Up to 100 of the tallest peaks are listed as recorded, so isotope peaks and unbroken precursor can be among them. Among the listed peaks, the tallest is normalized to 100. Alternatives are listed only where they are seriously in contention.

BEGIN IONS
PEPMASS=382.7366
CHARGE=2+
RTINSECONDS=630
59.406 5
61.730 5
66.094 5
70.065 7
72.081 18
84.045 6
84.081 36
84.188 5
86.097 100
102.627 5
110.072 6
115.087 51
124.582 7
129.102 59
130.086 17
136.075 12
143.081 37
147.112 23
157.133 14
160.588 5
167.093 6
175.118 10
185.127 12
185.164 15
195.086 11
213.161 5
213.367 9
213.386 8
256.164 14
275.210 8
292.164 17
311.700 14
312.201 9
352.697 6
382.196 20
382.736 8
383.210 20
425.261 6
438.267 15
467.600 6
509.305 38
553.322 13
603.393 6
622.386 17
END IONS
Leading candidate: AALAYKK (very strong)
Formula: C36H61N9O9
Monoisotopic mass: 763.4592 Da
Error: -0.8 ppm
Intensity explained: 70%
Backbone bonds with an ion: 5 of 6
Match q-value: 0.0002
Stretches of unproven order: none
Ions assigned: [(84.08, "Imm-K-17"), (86.10, "Imm-L/I"), (115.09, "a2"), (129.10, "y1-18"), (130.09, "y1-17"), (136.08, "Imm-Y"), (143.08, "b2"), (147.11, "y1"), (157.13, "internal AL-28"), (185.13, "internal AL"), (256.16, "b3"), (275.21, "y2"), (292.16, "internal YK"), (311.70, "y5(2+)"), (312.20, "y5(2+) M+1"), (382.74, "parent(2+)"), (438.27, "y3"), (509.31, "y4"), (622.39, "y5")]

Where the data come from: The sample comes from Maribacter sp. MAR_2009_72. Sample conditions: strain: MAR_2009_72 (DSM 29384); material: cells; medium: HaHa_100V with 0.3 g/L casamino acids; treatment: galactose; dose: 2 g/L; time: harvest at OD600 0.25. Digestion was done with trypsin. Run on Q Exactive HF, fragmented with HCD.